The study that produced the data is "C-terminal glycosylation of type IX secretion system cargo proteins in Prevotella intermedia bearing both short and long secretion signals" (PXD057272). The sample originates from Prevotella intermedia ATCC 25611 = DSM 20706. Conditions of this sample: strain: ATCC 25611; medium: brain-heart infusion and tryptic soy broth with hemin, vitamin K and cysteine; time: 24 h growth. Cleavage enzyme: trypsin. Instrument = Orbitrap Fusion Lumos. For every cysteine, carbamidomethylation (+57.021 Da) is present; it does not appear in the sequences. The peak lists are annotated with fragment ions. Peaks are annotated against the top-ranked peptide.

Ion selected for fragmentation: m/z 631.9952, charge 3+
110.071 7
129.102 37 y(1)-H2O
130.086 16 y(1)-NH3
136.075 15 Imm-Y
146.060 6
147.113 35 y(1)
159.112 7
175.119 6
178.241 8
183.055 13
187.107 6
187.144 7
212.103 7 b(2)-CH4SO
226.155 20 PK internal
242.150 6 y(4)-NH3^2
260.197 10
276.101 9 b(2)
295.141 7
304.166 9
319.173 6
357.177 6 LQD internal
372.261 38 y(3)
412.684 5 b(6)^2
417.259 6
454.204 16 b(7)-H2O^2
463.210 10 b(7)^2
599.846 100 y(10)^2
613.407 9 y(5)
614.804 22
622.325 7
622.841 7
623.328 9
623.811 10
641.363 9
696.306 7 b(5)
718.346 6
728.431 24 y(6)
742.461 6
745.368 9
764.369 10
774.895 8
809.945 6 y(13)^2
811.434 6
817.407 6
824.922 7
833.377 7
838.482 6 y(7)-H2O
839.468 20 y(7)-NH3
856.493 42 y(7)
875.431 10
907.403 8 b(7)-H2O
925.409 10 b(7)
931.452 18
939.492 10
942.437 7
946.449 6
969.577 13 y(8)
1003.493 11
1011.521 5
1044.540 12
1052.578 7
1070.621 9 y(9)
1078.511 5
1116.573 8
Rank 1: M(ox)QKYEQTLQDLQPKK (0.99)
Chemical formula: C82H136N22O27S | Mass error: -1.5 ppm